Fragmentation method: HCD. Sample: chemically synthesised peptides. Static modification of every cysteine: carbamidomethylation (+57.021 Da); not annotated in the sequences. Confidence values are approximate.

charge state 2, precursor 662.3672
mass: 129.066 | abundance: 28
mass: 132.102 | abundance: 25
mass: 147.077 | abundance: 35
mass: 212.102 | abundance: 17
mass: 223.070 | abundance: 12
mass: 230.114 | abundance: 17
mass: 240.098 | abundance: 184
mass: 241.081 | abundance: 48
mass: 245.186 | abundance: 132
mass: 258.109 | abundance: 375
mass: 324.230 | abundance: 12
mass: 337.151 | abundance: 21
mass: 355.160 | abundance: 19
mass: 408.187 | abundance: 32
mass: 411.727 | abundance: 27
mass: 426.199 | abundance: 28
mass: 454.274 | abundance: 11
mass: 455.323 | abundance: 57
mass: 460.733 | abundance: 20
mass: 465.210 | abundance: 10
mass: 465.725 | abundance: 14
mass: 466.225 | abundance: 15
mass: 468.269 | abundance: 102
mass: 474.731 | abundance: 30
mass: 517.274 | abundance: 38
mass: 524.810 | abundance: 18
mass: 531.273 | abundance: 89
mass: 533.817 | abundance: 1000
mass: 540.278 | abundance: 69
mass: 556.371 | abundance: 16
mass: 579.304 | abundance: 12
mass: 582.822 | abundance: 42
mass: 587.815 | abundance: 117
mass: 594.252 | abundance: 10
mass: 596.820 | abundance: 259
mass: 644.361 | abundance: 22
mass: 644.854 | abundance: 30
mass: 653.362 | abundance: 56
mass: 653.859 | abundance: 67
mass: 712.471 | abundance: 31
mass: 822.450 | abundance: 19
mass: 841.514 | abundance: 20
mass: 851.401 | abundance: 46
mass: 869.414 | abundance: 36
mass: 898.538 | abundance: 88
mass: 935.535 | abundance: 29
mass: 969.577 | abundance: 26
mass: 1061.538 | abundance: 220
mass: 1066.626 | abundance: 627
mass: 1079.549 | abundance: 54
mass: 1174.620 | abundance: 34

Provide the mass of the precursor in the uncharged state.
1322.720 Da, found by subtracting 1.00728 from the m/z and multiplying the difference by 2.

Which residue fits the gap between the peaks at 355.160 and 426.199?
The gap is 71.039, which matches alanine (A), residue mass 71.037.

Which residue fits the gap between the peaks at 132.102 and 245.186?
The spacing comes out at 113.084. That corresponds to leucine or isoleucine (L/I), residue mass 113.084.

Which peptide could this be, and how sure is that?
EQPAGERTPLLL - 99%

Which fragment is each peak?
AG internal: 129.07
y1: 132.10
a2: 230.11
b2-H2O: 240.10
b2-NH3: 241.08
y2: 245.19
b2: 258.11
PLL internal: 324.23
b3-H2O: 337.15
b3: 355.16
b4-H2O: 408.19
b4: 426.20
y4: 455.32
b5-H2O: 465.21
b9-H2O++: 474.73
y10-H2O++: 524.81
b10-H2O++: 531.27
y10++: 533.82
b10++: 540.28
y5: 556.37
b11-H2O++: 587.82
b6-H2O: 594.25
b11++: 596.82
p-H2O++: 653.36
p-NH3++: 653.86
y6: 712.47
y7: 841.51
b8-H2O: 851.40
b8: 869.41
y8: 898.54
y9: 969.58
b10-H2O: 1061.54
y10: 1066.63
b10: 1079.55
b11-H2O: 1174.62

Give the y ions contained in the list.
y1, y2, y4, y5, y6, y7, y8, y9 and y10.

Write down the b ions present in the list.
b2, b3, b4, b8, b10 and b11.

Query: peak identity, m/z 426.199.
At m/z 426.199: b4, corresponding to the first 4 residues (EQPA), charge 1+.